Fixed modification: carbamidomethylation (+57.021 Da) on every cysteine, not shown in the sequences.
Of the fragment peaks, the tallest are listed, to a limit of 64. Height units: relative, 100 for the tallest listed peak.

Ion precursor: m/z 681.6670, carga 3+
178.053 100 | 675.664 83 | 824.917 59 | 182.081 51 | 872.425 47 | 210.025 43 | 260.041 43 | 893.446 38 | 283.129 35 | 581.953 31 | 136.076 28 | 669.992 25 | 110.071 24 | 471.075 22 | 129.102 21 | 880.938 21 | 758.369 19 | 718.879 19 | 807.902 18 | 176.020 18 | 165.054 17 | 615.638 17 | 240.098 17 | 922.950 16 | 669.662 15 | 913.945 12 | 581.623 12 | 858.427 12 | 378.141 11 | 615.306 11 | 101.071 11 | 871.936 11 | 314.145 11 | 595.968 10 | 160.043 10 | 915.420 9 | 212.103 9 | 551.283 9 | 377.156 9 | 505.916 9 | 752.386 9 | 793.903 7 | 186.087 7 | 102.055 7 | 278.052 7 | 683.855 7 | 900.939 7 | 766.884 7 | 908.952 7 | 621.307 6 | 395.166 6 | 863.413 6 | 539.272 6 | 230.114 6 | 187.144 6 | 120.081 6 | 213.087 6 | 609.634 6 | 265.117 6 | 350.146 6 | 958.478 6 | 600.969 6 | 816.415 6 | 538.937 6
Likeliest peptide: QEHPDLARRTAQEVETY [high, 90%]
Modifications: none | Calculated monoisotopic mass: 2041.9817 Da | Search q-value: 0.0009 | Precursor neutral mass: 2041.979 Da
Ion assignments:
178.053 100 = unknown | 675.664 83 = parent-18^3 | 824.917 59 = y14^2 | 182.081 51 = y1 | 872.425 47 = b15-17^2 | 210.025 43 = unknown | 260.041 43 = unknown | 893.446 38 = y15^2 | 283.129 35 = y2 | 581.953 31 = unknown | 136.076 28 = imm(Y) | 669.992 25 = unknown | 110.071 24 = imm(H) | 471.075 22 = unknown | 129.102 21 = unknown | 880.938 21 = b15^2 | 758.369 19 = b13-17^2 | 718.879 19 = y12^2 | 807.902 18 = b14-17^2 | 176.020 18 = unknown | 165.054 17 = unknown | 615.638 17 = unknown | 240.098 17 = b2-18 | 922.950 16 = b16-17^2 | 669.662 15 = unknown | 913.945 12 = unknown | 581.623 12 = unknown | 858.427 12 = unknown | 378.141 11 = b3-17 | 615.306 11 = unknown | 101.071 11 = a1 | 871.936 11 = b15-18^2 | 314.145 11 = unknown | 595.968 10 = y15^3 | 160.043 10 = unknown | 915.420 9 = unknown | 212.103 9 = unknown | 551.283 9 = unknown | 377.156 9 = b3-18 | 505.916 9 = unknown | 752.386 9 = unknown | 793.903 7 = unknown | 186.087 7 = unknown | 102.055 7 = imm(E) | 278.052 7 = unknown | 683.855 7 = unknown | 900.939 7 = unknown | 766.884 7 = b13^2 | 908.952 7 = unknown | 621.307 6 = unknown | 395.166 6 = b3 | 863.413 6 = unknown | 539.272 6 = unknown | 230.114 6 = a2 | 187.144 6 = unknown | 120.081 6 = unknown | 213.087 6 = int. PD | 609.634 6 = unknown | 265.117 6 = y2-18 | 350.146 6 = int. HPD | 958.478 6 = unknown | 600.969 6 = unknown | 816.415 6 = b14^2 | 538.937 6 = unknown

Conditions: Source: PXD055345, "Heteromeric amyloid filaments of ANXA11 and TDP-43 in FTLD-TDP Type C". Source organism: Homo sapiens. Sample details: material: prefrontal cortex, sarkosyl-insoluble filament extract; clinical group: FTLD-TDP type C; extract: sarkosyl-insoluble, chymotrypsin digest; fraction: 2. Digestion protease: chymotrypsin. Recorded with HCD fragmentation (instrument: Q Exactive Plus).